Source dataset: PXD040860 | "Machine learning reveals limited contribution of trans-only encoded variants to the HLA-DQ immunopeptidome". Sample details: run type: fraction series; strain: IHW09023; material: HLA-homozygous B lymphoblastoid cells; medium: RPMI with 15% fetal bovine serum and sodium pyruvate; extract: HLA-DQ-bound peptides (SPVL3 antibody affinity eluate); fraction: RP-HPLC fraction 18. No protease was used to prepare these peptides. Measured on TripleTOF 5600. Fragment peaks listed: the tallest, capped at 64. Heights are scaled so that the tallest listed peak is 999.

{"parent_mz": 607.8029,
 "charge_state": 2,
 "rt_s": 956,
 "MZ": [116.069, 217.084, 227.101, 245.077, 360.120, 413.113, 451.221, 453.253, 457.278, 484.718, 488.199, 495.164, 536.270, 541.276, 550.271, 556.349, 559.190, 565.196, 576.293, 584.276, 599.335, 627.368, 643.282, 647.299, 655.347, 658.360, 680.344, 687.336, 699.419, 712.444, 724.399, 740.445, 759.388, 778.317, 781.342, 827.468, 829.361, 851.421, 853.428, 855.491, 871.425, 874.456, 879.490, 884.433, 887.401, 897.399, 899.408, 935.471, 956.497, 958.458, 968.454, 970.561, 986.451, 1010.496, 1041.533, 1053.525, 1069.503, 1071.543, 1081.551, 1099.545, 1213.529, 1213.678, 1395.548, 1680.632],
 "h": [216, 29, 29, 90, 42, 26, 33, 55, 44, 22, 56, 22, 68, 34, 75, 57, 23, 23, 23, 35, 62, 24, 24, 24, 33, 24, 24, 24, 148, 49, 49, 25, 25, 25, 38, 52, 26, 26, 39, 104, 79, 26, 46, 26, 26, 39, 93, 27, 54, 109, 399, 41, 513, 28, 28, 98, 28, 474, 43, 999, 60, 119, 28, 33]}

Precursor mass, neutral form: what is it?
First m/z − 1.00728, then × 2: 1213.591 Da.

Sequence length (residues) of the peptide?
12 residues in total.

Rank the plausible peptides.
DEDGVVRGASIP, 95%

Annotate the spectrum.
116.07 (y1); 217.08 (a2); 245.08 (b2); 484.72 (b10-H2O²⁺); 541.28 (b11-H2O²⁺); 550.27 (b11²⁺); 699.42 (y7); 855.49 (y9); 871.43 (a9); 899.41 (b9); 958.46 (a10); 968.45 (b10-H2O); 970.56 (y10); 986.45 (b10); 1071.54 (a11); 1081.55 (b11-H2O); 1099.55 (b11)

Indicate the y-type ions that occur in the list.
y1, y7, y9 and y10.

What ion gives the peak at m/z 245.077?
Assignment for m/z 245.077: b2, i.e. the first 2 residues (DE), charge 1+.